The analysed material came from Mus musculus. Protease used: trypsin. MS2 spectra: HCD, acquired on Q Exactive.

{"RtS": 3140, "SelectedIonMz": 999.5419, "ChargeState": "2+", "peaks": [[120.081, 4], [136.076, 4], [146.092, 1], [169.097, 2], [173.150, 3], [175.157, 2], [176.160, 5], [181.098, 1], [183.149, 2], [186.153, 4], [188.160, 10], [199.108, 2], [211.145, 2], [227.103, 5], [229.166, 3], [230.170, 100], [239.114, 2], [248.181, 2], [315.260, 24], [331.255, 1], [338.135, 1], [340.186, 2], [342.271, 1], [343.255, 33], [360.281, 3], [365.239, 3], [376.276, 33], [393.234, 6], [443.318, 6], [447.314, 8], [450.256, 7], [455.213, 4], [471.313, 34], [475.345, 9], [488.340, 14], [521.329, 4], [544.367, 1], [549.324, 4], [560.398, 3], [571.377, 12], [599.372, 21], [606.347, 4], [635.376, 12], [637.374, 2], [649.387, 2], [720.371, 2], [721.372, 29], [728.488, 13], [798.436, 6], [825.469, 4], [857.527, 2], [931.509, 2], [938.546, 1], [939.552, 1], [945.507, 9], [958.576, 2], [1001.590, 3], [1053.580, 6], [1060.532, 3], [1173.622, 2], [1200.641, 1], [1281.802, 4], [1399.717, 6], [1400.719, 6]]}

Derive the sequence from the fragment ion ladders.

A precursor at m/z 999.5419 with charge 2+ means a neutral mass of 1997.069 Da.

The y ladder begins at 19.018 (water plus a proton) and is read from the C-terminus:
y1 376.276: +357.258 = K(+229.16)
y2 475.345: +99.069 = V
y3 635.376: +160.031 = C(+57.02)
y4 798.436: +163.060 = Y
y5 945.507: +147.071 = F
y6 1060.532: +115.025 = D
y7 1173.622: +113.090 = L/I
y9 1399.717: +226.095 = tentatively E + P, order unknown
From the end of the y ladder to the whole peptide (MH+): 598.36 = a gap, left open

Take a proton (1.007) as the start and read the b series from the N-terminus:
b1 343.255: +342.248 = L/I with the terminal +229.16
b2 471.313: +128.058 = Q
b3 599.372: +128.059 = Q
b5 825.469: +226.097 = tentatively E + P, order unknown
b6 938.546: +113.077 = L/I
b7 1053.580: +115.034 = D
b8 1200.641: +147.061 = F

Sequence with mass gaps: (tmt)-LQQ<226.097>LDFYC(cam)VK(tmt). Mass does not tell L from I, so L stands for either.

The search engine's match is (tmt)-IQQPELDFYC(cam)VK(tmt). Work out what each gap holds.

PE accounts for the 226.097 gap (calc. 226.095).
The whole peptide comes to 1997.070 Da, against 1997.069 measured.

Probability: 99%
Ion assignments:
120.081,imm. F
136.076,imm. Y
199.108,internal-PE-CO
227.103,internal-PE
230.170,whole tag
315.260,a1
340.186,internal-PEL
343.255,b1
376.276,y1
443.318,a2
455.213,internal-PELD
471.313,b2
475.345,y2
571.377,a3
599.372,b3
635.376,y3
798.436,y4
825.469,b5
938.546,b6
939.552,b6 isotope
945.507,y5
1053.580,b7
1060.532,y6
1173.622,y7
1200.641,b8
1399.717,y9
1400.719,y9 isotope